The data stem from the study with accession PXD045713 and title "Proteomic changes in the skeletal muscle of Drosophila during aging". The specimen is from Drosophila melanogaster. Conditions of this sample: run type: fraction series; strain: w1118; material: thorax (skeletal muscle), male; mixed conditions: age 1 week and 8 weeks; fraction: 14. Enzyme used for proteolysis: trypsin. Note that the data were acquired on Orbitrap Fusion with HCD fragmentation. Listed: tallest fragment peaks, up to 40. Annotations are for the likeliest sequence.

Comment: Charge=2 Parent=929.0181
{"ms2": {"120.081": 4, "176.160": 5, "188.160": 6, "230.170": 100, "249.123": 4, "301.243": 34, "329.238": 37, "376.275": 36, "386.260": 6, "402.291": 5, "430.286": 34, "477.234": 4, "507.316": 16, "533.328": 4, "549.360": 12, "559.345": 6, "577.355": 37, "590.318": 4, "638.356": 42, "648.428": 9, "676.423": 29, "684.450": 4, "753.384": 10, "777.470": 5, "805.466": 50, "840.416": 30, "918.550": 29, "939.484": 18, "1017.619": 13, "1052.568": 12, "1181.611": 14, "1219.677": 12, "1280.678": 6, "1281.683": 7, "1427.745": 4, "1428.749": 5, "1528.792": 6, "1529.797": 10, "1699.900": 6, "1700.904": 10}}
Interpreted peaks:
y1: 376.28
y2: 507.32
y3: 638.36
y4: 753.38
y5: 840.42
y6: 939.48
y7: 1052.57
y8: 1181.61
y9: 1280.68
y10: 1427.75
y11: 1528.79
b1: 329.24
b2: 430.29
b3: 577.36
b4: 676.42
b5: 805.47
b6: 918.55
b7: 1017.62
b9: 1219.68
b3-H2O: 559.35
a1: 301.24
a2: 402.29
a3: 549.36
a4: 648.43
a5: 777.47
internal TF: 249.12
internal TFVE: 477.23
imm. F: 120.08
tag ion: 230.17
y9 13C: 1281.68
y10 13C: 1428.75
y11 13C: 1529.80
Sequence: (tmt)-VTFVELVSDMMK(tmt) (almost certain)
PTMs: a TMT 6/10/11-plex tag on the N-terminus and a TMT 6/10/11-plex tag on K12; Molecular formula: C78[13C]8H143N15[15N]2O23S2; Precursor mass error: +1.3 ppm; Intensity explained: 94%; Bond coverage: 11 of 11; Precursor neutral mass: 1856.022 Da; Residues the ladder does not order: none